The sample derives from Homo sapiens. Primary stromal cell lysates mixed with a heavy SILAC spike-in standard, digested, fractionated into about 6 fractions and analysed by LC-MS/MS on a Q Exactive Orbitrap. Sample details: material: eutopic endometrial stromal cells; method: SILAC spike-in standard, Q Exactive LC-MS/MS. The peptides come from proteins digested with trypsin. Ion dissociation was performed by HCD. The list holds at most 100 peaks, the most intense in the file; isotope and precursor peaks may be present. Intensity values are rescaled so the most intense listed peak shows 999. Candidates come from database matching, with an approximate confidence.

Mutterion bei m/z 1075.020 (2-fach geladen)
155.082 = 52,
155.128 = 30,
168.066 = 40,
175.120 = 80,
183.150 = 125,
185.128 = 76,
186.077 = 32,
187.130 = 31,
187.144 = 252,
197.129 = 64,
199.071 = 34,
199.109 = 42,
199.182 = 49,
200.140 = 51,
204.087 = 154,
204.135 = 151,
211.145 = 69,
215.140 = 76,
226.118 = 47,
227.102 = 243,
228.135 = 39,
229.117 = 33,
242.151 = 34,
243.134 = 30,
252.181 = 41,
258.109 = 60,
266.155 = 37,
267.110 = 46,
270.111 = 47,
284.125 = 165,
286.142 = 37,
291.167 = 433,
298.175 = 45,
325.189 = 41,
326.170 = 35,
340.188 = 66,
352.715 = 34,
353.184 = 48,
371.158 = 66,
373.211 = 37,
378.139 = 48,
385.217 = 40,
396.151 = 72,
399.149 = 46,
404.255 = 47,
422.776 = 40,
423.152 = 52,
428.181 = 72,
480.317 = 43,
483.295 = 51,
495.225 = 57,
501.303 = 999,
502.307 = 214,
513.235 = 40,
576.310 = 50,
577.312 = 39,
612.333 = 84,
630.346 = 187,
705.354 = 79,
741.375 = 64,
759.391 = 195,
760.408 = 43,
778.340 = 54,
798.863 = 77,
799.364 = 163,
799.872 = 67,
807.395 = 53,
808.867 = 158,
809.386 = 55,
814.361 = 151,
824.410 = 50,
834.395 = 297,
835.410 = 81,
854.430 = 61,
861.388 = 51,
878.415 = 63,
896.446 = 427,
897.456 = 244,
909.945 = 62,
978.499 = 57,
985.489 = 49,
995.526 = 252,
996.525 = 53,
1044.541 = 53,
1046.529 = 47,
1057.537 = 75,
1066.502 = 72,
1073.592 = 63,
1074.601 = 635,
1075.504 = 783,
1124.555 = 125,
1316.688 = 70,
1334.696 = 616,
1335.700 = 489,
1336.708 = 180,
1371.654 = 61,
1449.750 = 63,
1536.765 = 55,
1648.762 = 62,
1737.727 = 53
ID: TLDGPESN(+0.98)PLEVHEEPLSGK
Probability: 90%
Other candidates: TLDGPESNPLEVHEEPLSGK at M+1 (10%)
The extra dalton could be deamidation or an isotope peak.
Mods: deamidation on N8
Calculated mass: 2148.0223 Da
Backbone bonds with an ion: 13 of 19
Taxon: Homo sapiens
Observed mass: 2148.025 Da
Stretches of unproven order: T1-L2, D3-E6, P9-L10, G19-K20
Assignments under the best match:
| m/z | ion |
|---|---|
| 204.135 | y2+ |
| 291.167 | y3+ |
| 404.255 | y4+ |
| 501.303 | y5+ |
| 630.346 | y6+ |
| 759.391 | y7+ |
| 896.446 | y8+ |
| 995.526 | y9+ |
| 1124.555 | y10+ |
| 1334.696 | y12+ |
| 1449.750 | y13+ |
| 1536.765 | y14+ |
| 215.140 | b2+ |
| 1648.762 | b15+ |
| 483.295 | y5-H2O+ |
| 612.333 | y6-H2O+ |
| 741.375 | y7-H2O+ |
| 978.499 | y9-NH3+ |
| 1316.688 | y12-H2O+ |
| 824.410 | y15-H2O++ |
| 197.129 | b2-H2O+ |
| 187.144 | a2+ |
| 1066.502 | precursor-NH3++ |
| 155.082 | int GP |
| 183.150 | int PL-CO |
| 199.109 | int PE-CO |
| 211.145 | int PL |
| 227.102 | int PE |
| 229.117 | int LD |
| 243.134 | int LE |
| 267.110 | int HE |
| 270.111 | int DGP |
| 284.125 | int GPE |
| 286.142 | int LDG |
| 298.175 | int PLS |
| 326.170 | int N(+0.98)PL |
| 340.188 | int PLE |
| 371.158 | int GPES |
| 378.139 | int HEE-H2O |
| 396.151 | int HEE |
| 399.149 | int DGPE |
| 705.354 | int PLEVHE |
| 502.307 | y5+ iso1 |
| 897.456 | y8+ iso1 |
| 996.525 | y9+ iso1 |
| 1335.700 | y12+ iso1 |
| 1336.708 | y12+ iso2 |